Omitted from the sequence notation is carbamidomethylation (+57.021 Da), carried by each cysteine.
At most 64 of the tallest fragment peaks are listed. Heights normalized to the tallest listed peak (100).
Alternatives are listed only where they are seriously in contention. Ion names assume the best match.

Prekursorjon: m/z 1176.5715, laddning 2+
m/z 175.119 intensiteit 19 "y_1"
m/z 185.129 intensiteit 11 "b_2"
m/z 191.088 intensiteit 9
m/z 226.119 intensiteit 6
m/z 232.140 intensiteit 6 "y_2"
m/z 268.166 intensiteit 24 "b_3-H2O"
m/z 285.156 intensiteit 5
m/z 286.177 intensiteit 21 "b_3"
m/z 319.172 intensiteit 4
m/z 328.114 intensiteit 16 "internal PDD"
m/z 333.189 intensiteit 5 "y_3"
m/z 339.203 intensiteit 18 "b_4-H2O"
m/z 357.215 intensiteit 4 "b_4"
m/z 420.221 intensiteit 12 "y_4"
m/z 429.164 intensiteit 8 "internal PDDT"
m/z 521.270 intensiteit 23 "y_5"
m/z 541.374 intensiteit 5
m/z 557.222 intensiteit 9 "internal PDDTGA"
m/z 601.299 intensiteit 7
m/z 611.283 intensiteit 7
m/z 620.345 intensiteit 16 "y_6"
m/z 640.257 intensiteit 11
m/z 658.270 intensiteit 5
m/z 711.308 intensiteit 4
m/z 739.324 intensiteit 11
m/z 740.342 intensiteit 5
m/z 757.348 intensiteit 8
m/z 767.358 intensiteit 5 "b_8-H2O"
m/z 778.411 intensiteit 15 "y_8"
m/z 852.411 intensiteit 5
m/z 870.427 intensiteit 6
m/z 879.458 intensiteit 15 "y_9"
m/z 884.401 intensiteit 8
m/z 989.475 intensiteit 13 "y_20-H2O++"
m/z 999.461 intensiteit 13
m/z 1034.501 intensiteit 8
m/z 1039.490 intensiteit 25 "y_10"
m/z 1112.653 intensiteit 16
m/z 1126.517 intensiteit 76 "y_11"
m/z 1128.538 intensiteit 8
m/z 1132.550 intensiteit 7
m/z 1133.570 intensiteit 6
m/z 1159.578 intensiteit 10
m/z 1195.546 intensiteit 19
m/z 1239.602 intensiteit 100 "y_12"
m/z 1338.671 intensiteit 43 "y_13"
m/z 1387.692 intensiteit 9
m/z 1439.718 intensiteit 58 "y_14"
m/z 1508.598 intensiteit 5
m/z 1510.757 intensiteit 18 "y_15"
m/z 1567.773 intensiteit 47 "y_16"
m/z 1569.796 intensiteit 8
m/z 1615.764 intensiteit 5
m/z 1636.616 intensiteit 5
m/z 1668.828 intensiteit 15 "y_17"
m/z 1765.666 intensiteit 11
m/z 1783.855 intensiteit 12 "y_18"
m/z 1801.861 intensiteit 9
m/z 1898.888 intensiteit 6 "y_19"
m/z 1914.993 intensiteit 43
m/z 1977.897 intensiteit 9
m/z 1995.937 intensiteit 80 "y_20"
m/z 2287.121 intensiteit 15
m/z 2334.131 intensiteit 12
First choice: LATAPDDTGATVLSCTGTVTSTGR
Conf.: 0.99
PTMs: only the fixed ones
Elemental formula: C95H162N28O39S
Calculated monoisotopic mass: 2351.1275 Da
Mass error: +0.4 ppm
Explained intensity: 69%
Species: Streptomyces rimosus
Precursor neutral mass: 2351.128 Da
Stretches of unproven order: L1-A2, G17-T18

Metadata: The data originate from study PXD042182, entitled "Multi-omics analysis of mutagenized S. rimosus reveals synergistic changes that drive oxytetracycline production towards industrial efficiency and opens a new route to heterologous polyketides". The sample analysed here came from Streptomyces rimosus subsp. rimosus. Peptides were produced with trypsin as the protease. Acquired on Q Exactive HF. Fragment m/z values are singly charged equivalents where a charge could be assigned, and as recorded otherwise.